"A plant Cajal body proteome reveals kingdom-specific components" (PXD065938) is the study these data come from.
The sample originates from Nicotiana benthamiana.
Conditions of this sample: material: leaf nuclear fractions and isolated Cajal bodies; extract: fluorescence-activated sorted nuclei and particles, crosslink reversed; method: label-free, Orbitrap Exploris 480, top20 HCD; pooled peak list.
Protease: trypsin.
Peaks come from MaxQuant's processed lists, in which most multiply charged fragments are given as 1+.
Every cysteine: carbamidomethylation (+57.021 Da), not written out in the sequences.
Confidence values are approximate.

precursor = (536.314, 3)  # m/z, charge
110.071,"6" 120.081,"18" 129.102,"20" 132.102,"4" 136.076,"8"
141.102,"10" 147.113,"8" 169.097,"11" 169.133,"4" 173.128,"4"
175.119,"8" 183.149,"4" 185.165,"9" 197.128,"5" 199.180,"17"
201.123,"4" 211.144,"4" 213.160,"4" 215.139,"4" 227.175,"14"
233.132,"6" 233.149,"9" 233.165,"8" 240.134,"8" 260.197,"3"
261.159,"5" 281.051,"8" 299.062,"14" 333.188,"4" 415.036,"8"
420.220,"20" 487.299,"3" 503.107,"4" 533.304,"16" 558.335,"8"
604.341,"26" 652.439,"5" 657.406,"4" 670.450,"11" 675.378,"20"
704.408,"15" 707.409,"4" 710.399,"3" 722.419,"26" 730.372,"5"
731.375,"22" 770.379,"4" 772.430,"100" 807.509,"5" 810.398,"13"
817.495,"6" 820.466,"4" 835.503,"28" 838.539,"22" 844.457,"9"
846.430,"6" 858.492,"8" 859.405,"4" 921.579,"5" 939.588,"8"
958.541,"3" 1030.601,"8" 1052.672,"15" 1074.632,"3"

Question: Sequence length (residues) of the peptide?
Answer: 17 residues long.

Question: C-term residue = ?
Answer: Arginine, i.e. R.

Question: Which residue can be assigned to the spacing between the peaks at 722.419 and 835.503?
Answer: The observed gap, 113.084, agrees with the residue mass of leucine or isoleucine (L/I), 113.084.

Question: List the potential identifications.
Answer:
#1 KPPAALGSLPAALSASR	99%

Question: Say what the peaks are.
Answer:
y1 175.119
int PAA 240.134
y3 333.188
y4 420.220
y5 533.304
y6 604.341
y7 675.378
b8-18 704.408
b8 722.419
y8 772.430
a9 807.509
b9-18 817.495
b9 835.503
b12 1074.632

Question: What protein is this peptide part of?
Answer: RNA helicase (LOC104219768, A0A1U7W2F0, Nicotiana sylvestris), residues 655 to 671 (not unique: other genes encoding it, 1).

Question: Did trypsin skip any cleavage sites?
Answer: Zero.